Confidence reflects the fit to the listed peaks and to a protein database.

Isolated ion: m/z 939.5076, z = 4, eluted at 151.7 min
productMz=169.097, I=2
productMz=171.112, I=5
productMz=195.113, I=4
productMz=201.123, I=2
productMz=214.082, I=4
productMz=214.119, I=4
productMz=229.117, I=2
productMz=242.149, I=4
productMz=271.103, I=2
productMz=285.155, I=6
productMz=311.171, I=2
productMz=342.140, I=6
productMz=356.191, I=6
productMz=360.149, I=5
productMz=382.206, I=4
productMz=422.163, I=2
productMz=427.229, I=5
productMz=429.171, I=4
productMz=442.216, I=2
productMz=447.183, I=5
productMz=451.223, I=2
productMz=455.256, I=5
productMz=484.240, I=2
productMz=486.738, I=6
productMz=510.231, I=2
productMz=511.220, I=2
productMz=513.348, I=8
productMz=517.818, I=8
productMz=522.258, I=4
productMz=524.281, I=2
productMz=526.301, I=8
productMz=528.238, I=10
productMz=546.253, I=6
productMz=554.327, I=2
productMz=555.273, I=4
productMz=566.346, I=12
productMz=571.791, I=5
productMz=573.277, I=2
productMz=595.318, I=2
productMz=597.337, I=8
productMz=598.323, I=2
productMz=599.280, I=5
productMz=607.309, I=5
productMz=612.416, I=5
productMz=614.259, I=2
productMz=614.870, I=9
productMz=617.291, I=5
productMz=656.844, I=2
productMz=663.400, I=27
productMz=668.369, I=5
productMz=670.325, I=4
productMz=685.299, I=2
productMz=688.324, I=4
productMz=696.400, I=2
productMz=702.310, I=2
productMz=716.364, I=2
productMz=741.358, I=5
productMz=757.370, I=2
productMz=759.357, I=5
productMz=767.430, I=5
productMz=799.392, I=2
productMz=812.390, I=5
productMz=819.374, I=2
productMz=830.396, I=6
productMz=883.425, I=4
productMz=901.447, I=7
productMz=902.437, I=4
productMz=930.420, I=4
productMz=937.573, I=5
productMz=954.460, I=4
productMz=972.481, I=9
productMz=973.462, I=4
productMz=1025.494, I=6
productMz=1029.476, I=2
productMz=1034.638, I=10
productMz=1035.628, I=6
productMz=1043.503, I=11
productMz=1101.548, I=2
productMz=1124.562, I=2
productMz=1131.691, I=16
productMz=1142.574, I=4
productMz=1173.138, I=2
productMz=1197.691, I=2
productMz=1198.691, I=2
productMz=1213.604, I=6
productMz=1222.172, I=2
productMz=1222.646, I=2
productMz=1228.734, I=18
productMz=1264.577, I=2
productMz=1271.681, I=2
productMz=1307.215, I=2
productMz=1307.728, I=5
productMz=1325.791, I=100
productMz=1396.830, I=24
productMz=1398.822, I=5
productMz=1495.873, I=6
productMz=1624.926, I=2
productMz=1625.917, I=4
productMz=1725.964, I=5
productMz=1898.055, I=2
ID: GSSGASVAAAAAAAVAVVESMVTATEVAPPPPPVEVPIRK
Reliability: near certain
Modifications: none; Chemical formula: C165H276N44O53S; Intensity explained: 74%; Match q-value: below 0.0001; Measured neutral mass: 3754.001 Da
Annotated peaks:
1325.791 y12
663.400 y12^2
1396.830 y13
1228.734 y11
1131.691 y10
566.346 y10^2
1043.503 b14
1034.638 y9
528.238 b7-H2O
972.481 b13
614.870 y11^2
517.818 y9^2
513.348 y4
901.447 b12
1213.604 b16
1495.873 y14
546.253 b7
342.140 b5-H2O
285.155 int. AAAA
830.396 b11
1025.494 b14-H2O
617.291 b8
599.280 b8-H2O
812.390 b11-H2O
937.573 y8
759.357 b10
1307.728 y25^2 iso1
171.112 int. VA
360.149 b5
741.358 b10-H2O
447.183 b6
1725.964 y16
612.416 y5
195.113 int. PP
954.460 b13-H2O
670.325 b9-H2O
214.082 b3-H2O
1142.574 b15
688.324 b9
214.119 int. AAA
429.171 b6-H2O
883.425 b12-H2O
1625.917 y15 iso1
242.149 int. VAA
229.117 int. VE
1271.681 y24^2
1898.055 y18
1124.562 b15-H2O
1624.926 y15
271.103 b4-H2O
201.123 int. VT
169.097 int. AP
1307.215 y25^2
1222.172 y23^2

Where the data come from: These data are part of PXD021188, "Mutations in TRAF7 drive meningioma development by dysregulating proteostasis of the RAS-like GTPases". The sample was sourced from Homo sapiens. The sample: material: primary meningeal cells; extract: tryptic digest, total proteome. Cleavage enzyme: trypsin. Analysis was carried out on Q Exactive HF.